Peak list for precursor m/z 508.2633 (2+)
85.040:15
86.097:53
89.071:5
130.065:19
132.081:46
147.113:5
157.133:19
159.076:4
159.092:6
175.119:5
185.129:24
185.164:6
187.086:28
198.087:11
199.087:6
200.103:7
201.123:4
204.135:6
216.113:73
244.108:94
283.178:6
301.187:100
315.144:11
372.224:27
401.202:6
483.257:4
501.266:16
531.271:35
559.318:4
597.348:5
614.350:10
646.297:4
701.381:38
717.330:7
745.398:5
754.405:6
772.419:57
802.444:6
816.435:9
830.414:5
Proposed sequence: GWASIEAPGK
Estimated confidence: almost certain, 99%
Competing matches: n/a
PTMs: none
Molecular formula: C46H70N12O14
Theoretical neutral mass: 1014.5134 Da
Error: -1.4 ppm
Intensity explained: 66%
Bond coverage: 8 of 9
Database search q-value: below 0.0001
Protein: Dihydrolipoyl dehydrogenase (Pden_0551, A1AZG9)
Location: 113-122
Species: Paracoccus denitrificans
Neutral mass: 1014.512 Da
Fragment annotation:
mz,ion
86.097,immonium L/I
147.113,y1
159.076,int. AS
159.092,immonium W
201.123,int. SI
204.135,y2
216.113,a2
244.108,b2
283.178,y3-H2O
301.187,y3
315.144,b3
372.224,y4
401.202,int. ASIE
483.257,y5-H2O
501.266,y5
614.350,y6
701.381,y7
754.405,y8-H2O
772.419,y8

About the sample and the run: Species of origin: Paracoccus denitrificans SD1. Recorded for this sample: material: cells. The proteins underwent trypsin digestion. Acquisition: HCD on Orbitrap Exploris 480.